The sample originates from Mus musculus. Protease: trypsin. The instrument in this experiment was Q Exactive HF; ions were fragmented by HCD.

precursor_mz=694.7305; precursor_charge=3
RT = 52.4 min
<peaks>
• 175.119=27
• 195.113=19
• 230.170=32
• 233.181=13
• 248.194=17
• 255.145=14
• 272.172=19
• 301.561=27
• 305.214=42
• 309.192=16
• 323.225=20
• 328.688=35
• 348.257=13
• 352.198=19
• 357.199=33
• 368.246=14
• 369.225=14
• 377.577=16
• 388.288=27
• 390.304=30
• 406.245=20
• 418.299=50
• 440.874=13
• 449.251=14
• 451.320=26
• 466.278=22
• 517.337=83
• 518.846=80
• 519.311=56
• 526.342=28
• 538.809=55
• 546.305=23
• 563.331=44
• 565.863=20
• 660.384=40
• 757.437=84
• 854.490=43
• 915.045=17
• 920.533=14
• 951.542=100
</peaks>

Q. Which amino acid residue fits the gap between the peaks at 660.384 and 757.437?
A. Taking the difference yields 97.053, in agreement with proline (P), residue mass 97.053.

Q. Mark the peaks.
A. y1+ = 175.119, internal-PP = 195.113, y2-NH3+ = 255.145, y2+ = 272.172, whole tag = 305.214, y3-NH3+ = 352.198, y3+ = 369.225, a1+ = 390.304, b1+ = 418.299, y4-NH3+ = 449.251, y4+ = 466.278, b5-H3PO4++ = 517.337, y5-NH3+ = 546.305, y5+ = 563.331, b6-H3PO4++ = 565.863, y6+ = 660.384, y7+ = 757.437, y8+ = 854.490, y9+ = 951.542

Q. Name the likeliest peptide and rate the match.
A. [TMTpro]-IGGK[TMTpro]S[Phospho]PPPPPPPPR
Probability: 0.99

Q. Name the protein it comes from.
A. Sickle tail protein (Skt, A2AQ25), residues 1045 to 1058 (shared; other genes: 1).